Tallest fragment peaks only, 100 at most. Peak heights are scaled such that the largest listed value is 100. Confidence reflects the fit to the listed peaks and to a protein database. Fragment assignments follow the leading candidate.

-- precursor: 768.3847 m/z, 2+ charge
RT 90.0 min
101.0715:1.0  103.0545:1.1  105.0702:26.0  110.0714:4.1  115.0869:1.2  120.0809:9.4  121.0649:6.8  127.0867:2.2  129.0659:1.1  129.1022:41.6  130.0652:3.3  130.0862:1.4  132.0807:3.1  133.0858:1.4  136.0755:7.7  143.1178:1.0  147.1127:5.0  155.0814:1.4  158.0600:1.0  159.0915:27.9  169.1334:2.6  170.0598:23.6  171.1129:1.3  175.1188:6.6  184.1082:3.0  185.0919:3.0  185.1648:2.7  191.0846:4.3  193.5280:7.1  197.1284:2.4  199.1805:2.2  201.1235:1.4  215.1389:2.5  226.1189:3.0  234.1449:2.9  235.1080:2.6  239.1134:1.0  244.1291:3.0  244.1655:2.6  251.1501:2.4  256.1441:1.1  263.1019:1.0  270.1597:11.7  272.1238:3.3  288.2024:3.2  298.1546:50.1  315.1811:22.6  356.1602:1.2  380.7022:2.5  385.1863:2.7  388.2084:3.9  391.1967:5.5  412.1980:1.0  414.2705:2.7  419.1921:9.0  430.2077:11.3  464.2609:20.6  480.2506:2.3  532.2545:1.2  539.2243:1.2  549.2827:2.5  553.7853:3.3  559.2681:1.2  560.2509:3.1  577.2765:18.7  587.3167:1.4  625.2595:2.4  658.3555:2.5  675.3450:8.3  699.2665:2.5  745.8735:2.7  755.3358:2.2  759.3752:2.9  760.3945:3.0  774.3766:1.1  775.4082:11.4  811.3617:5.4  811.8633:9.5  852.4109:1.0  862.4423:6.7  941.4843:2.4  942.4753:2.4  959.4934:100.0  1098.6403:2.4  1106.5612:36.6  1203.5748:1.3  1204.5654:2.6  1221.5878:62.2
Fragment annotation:
* 175.1188 = y1+
* 464.2609 = y4+
* 775.4082 = y7+
* 388.2084 = y7++
* 862.4423 = y8+
* 959.4934 = y9+
* 480.2506 = y9++
* 1106.5612 = y10+
* 553.7853 = y10++
* 1221.5878 = y11+
* 675.3450 = y12++
* 315.1811 = b2+
* 430.2077 = b3+
* 577.2765 = b4+
* 941.4843 = y9-H2O+
* 942.4753 = y9-NH3+
* 1203.5748 = y11-H2O+
* 1204.5654 = y11-NH3+
* 298.1546 = b2-NH3+
* 412.1980 = b3-H2O+
* 559.2681 = b4-H2O+
* 560.2509 = b4-NH3+
* 549.2827 = a4+
* 759.3752 = precursor-H2O++
* 169.1334 = internal PV-CO
* 185.0919 = internal PS
* 197.1284 = internal PV
* 235.1080 = internal N[Deamidated]F-CO
* 244.1291 = internal KN[Deamidated]
* 263.1019 = internal N[Deamidated]F
* 391.1967 = internal KN[Deamidated]F
* 120.0809 = imm. F
* 159.0915 = imm. W
Suggested sequence: WKN[Deamidated]FPSPVDAAFR
How sure: 99%
Next best: none close
PTMs: deamidation on N3
Error: -1.3 ppm
Matched intensity: 64%
Bond coverage: 8 of 12
Protein: Hemopexin (HPX, P02790)
Neutral mass: 1534.755 Da
Order taken from the database: P7-D9, A10-F12

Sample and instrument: The sample analysed here came from Homo sapiens. The sample: extract: depleted plasma, basic reversed-phase peptide fraction; fraction: 5. The protein sample was treated with trypsin for digestion. Fragmentation = HCD.